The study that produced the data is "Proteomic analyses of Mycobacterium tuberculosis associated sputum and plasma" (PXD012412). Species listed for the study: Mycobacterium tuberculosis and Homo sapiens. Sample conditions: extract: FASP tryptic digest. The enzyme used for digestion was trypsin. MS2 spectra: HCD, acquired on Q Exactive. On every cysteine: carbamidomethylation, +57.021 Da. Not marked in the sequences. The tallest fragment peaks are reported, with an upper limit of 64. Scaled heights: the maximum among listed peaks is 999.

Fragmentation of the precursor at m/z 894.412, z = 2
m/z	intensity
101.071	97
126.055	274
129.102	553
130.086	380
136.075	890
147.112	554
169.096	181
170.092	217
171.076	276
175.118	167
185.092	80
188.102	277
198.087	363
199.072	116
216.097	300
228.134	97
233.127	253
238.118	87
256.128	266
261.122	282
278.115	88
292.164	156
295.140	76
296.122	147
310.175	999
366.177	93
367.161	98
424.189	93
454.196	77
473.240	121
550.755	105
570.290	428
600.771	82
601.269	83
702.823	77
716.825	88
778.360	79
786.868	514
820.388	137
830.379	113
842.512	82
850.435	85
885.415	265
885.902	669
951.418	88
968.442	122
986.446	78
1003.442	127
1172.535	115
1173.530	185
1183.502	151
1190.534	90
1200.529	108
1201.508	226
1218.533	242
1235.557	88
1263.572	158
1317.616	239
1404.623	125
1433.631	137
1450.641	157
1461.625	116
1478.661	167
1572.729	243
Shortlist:
1. QSPASPERDYSPYYK [confident, 99%]
PTMs: none
Chemical formula: C80H114N20O27
Monoisotopic mass: 1786.8162 Da
Intensity explained: 80%
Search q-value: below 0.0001
Source protein: Keratin, type I cytoskeletal 13 (KRT13, P13646)
Taxon: Homo sapiens
Neutral mass: 1786.809 Da
Residues whose order the peaks leave open: P3-A4, P6-D9, Y10-S11
Assignments: a1 101.071, y1-H2O 129.102, y1-NH3 130.086, Y immonium 136.075, y1 147.112, int. PA 169.096, int. SP 185.092, a2 188.102, b2-H2O 198.087, b2-NH3 199.072, b2 216.097, int. PY-CO 233.127, int. SPA-H2O 238.118, int. SPA 256.128, int. PY 261.122, y2-H2O 292.164, b3-H2O 295.140, b3-NH3 296.122, y2 310.175, b4-H2O 366.177, b4-NH3 367.161, int. PYY 424.189, b5-NH3 454.196, y3 473.240, y4 570.290, b11-H2O^2 600.771, b11-H2O^2 M+1 601.269, y11^2 702.823, y13-NH3^2 778.360, y13^2 786.868, y6 820.388, y14^2 830.379, parent-H2O^2 885.415, parent-NH3^2 885.902, b9-NH3 951.418, b9 968.442, a11 1190.534, b11-H2O 1200.529, b11-NH3 1201.508, b11 1218.533, y10 1317.616, y11 1404.623, b13-NH3 1461.625, b13 1478.661, y13 1572.729